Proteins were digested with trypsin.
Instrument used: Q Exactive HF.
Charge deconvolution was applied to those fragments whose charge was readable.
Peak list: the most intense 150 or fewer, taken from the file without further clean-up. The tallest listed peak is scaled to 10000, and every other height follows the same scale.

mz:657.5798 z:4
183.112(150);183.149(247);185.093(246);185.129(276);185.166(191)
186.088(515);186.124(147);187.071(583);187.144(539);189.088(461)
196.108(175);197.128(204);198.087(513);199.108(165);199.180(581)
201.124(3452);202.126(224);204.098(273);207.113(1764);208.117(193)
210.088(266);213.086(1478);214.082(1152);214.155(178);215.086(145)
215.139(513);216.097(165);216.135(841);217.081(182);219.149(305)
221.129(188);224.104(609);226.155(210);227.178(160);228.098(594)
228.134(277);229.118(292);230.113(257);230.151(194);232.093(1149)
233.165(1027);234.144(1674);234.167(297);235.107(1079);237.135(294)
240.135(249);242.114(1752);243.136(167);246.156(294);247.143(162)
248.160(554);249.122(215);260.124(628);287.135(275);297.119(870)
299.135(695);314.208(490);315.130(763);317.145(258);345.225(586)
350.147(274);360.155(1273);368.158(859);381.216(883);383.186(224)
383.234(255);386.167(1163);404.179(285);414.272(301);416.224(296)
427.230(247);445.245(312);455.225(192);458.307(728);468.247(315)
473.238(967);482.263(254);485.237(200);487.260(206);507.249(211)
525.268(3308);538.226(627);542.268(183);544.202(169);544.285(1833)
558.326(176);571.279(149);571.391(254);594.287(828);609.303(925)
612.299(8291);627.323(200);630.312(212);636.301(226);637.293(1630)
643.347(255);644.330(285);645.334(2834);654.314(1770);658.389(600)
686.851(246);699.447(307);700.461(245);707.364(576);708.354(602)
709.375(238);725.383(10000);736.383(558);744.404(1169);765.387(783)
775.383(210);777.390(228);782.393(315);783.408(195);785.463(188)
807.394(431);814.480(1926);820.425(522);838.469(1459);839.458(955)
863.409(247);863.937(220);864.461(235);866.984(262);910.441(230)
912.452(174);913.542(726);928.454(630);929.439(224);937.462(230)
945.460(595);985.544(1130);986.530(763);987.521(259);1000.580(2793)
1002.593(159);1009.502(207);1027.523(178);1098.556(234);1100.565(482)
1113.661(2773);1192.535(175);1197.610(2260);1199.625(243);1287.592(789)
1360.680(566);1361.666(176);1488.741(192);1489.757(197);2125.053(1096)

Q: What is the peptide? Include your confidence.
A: SGSTAVGLDDHVKYPDFILSGSFSK
Confidence in the match: very high

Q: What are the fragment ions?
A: LS-H2O internal = 183.112 | PD-CO internal = 185.093 | ST internal = 189.088 | IL-CO internal = 199.180 | LS internal = 201.124 | LS internal iso1 = 202.126 | a3 = 204.098 | SF-CO internal = 207.113 | SF-CO internal iso1 = 208.117 | PD internal = 213.086 | b3-H2O = 214.082 | b3-H2O iso1 = 215.086 | y2-H2O = 216.135 | IL internal = 227.178 | AVG internal = 228.134 | LD internal = 229.118 | b3 = 232.093 | y2 = 234.144 | SF internal = 235.107 | HV internal = 237.135 | STA-H2O internal = 242.114 | STA internal = 260.124 | ILS internal = 314.208 | b4-H2O = 315.130 | GSTA internal = 317.145 | PDF internal = 360.155 | y3 = 381.216 | b5-H2O = 386.167 | b5 = 404.179 | y4 = 468.247 | PDFI internal = 473.238 | b6-H2O = 485.237 | y5 = 525.268 | y6-H2O = 594.287 | y6 = 612.299 | y7-H2O = 707.364 | y7-NH3 = 708.354 | y7 = 725.383 | y13-NH3^2 = 736.383 | y8 = 838.469 | y9 = 985.544 | y10 = 1100.565 | y11 = 1197.610 | y12 = 1360.680 | y19 = 2125.053